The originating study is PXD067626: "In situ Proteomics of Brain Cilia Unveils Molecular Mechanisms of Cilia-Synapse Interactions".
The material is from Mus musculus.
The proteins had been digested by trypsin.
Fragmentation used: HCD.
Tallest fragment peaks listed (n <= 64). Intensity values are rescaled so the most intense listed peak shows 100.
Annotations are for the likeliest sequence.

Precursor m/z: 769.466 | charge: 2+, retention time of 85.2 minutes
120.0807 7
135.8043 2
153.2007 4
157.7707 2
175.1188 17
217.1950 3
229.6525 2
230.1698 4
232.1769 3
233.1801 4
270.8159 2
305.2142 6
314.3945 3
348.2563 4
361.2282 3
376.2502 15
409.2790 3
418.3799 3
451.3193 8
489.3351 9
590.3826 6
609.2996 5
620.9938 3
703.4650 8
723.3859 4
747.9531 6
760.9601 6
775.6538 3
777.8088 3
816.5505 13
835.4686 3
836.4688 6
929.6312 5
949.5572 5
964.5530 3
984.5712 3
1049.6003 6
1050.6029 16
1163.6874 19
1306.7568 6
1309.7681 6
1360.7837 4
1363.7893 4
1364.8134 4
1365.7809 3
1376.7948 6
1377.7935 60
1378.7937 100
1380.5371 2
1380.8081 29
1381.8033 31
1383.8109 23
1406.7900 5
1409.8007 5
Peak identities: y1 +R at 175.1188, y5 at 609.2996, y7 +II at 835.4686, y9 +TL at 1049.6003, b1 +(+304.21)-A at 376.2502, b2 +I at 489.3351, b3 +T at 590.3826, b4 +L at 703.4650, b5 +I at 816.5505, b6 +I at 929.6312, a1 at 348.2563, prec-NH3++ at 760.9601, Imm-F at 120.0807, tag ion at 305.2142
Putative peptide: (+304.21)-AITLIIGTFER
Posterior probability: 99%
Modified residues: a TMTpro tag on the N-terminus; Chemical formula: C65[13C]7H121N15[15N]2O19; Calculated monoisotopic mass: 1536.9200 Da; Matched intensity: 22%; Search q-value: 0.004; Protein match: Vacuolar protein sorting-associated protein 35 (Vps35, Q9EQH3); Taxon: Mus musculus; Neutral mass: 1536.917 Da; Specificity: one end was not made by the enzyme; Residues whose order the peaks leave open: G7-E10